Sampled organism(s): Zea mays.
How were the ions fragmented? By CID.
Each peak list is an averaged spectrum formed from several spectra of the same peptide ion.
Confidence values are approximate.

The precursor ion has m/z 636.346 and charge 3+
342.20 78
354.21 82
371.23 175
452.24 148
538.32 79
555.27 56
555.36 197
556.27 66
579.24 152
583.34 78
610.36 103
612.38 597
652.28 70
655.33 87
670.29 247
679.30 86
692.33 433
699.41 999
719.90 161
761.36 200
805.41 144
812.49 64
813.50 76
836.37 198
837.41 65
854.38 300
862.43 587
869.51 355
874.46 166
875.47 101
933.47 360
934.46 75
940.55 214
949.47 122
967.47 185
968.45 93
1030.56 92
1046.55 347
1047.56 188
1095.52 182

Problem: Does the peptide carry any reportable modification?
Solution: No, none.

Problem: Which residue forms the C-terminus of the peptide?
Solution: R, that is, arginine.

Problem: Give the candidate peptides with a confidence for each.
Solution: GPSALEDPSLAGLSGLAPVR
Chance of being right: 0.99

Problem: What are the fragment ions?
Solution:
- 354.21: y3-NH3
- 371.23: y3
- 555.27: b6
- 555.36: y5
- 610.36: y13-H2O++
- 612.38: y6
- 652.28: b7-H2O
- 670.29: b7
- 699.41: y7
- 812.49: y8
- 836.37: b9-H2O
- 854.38: b9
- 869.51: y9
- 940.55: y10
- 967.47: b10
- 1095.52: b12

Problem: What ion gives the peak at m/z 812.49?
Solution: Ion: y8. m/z: 812.49. Corresponds to the last 8 residues (LSGLAPVR), charge 1+.

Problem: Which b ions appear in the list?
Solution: b6, b7, b9, b10 and b12.

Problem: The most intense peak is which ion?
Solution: m/z 699.41, ion y7, the last 7 residues (SGLAPVR), charge 1+.

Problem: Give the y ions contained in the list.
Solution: y3, y5, y6, y7, y8, y9 and y10.